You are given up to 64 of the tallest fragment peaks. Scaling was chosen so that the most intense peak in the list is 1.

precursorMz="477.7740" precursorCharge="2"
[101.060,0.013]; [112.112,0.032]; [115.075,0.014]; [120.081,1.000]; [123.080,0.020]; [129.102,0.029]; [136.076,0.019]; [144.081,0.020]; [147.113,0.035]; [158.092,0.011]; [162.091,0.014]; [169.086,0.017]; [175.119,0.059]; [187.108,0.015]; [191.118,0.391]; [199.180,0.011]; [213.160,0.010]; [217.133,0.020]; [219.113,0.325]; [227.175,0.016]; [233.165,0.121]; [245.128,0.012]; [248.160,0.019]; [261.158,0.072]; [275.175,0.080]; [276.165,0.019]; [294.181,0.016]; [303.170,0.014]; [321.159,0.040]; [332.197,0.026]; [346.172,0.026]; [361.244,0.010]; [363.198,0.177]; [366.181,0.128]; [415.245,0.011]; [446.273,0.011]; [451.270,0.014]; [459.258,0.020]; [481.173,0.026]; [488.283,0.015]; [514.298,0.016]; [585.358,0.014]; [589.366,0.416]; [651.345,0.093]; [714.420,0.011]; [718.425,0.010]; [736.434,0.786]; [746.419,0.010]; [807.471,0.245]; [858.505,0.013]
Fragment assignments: 175.12 y1; 276.17 y2; 363.20 y3; 589.37 y5; 736.43 y6; 807.47 y7; 219.11 b2; 366.18 b3; 158.09 y1-NH3; 346.17 y3-NH3; 459.26 y4-NH3; 718.43 y6-H2O; 191.12 a2; 199.18 internal-LL-CO; 227.18 internal-LL; 233.17 internal-FL-CO; 261.16 internal-FL; 332.20 internal-AFL; 120.08 imm. F
Candidate sequences:
1) FAFLLSTR (99%)
Chemical formula: C46H71N11O11
Precursor mass error: -0.0 ppm
Share of listed intensity explained: 85%
Bonds covered: 6 of 7
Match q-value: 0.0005
Neutral mass: 953.533 Da
Residues whose order the peaks leave open: none

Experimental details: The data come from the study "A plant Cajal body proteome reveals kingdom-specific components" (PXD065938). organism=Nicotiana benthamiana. Conditions of this sample: material: leaf nuclear fractions and isolated Cajal bodies; extract: fluorescence-activated sorted nuclei and particles, crosslink reversed; method: label-free, Orbitrap Exploris 480, top20 HCD; pooled peak list. Proteolytic enzyme: trypsin. Note that fragments of known charge are reported as if singly charged.